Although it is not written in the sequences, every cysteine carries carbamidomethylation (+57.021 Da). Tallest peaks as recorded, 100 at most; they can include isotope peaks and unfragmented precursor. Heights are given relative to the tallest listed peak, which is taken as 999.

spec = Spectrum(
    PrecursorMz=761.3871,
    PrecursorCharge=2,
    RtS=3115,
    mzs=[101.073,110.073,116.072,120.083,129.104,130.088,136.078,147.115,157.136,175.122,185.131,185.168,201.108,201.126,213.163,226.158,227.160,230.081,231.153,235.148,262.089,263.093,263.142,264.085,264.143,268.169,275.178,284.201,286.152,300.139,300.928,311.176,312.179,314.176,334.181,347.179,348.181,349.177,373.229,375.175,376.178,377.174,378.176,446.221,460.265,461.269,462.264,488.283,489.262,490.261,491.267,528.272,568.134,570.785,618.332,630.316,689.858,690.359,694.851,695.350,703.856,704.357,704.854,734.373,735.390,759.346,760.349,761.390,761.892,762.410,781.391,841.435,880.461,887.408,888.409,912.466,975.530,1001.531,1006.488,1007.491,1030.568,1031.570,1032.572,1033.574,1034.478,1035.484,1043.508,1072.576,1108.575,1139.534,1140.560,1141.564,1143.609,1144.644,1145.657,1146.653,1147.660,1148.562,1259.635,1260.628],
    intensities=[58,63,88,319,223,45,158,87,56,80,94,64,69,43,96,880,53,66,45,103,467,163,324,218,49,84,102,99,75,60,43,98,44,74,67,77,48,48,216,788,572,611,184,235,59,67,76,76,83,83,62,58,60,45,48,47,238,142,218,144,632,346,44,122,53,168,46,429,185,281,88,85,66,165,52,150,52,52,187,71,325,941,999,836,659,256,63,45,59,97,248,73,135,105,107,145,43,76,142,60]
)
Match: REPNFDQFPKFP 0.99
Molecular formula: C72H100N18O19
Bonds covered: 7 of 11
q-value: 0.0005
Identified fragments: {"101.073": "immonium Q", "116.072": "y1", "120.083": "immonium F", "263.142": "y2", "264.143": "y2+i", "286.152": "b2", "373.229": "y3-H2O", "488.283": "y4", "618.332": "y5-NH3", "630.316": "b10²⁺", "694.851": "b11-H2O²⁺", "695.350": "b11-H2O²⁺+i", "703.856": "b11²⁺", "704.357": "b11²⁺+i", "704.854": "b11²⁺+2i", "759.346": "b6", "760.349": "b6+i", "887.408": "b7", "888.409": "b7+i", "1006.488": "a8", "1007.491": "a8+i", "1034.478": "b8", "1035.484": "b8+i", "1139.534": "y9", "1259.635": "b10", "1260.628": "b10+i"}

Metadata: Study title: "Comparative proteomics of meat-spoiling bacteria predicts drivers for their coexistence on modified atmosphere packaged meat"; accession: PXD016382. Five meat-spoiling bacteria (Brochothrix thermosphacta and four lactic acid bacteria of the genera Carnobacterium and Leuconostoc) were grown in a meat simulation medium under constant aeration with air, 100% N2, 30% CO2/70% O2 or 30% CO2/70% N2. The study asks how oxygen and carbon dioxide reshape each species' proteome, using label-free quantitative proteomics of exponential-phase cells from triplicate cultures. Sample details: material: bacterial cells; medium: meat simulation medium; time: exponential growth phase. Proteolytic enzyme: trypsin. Instrument: Q Exactive HF-X, HCD.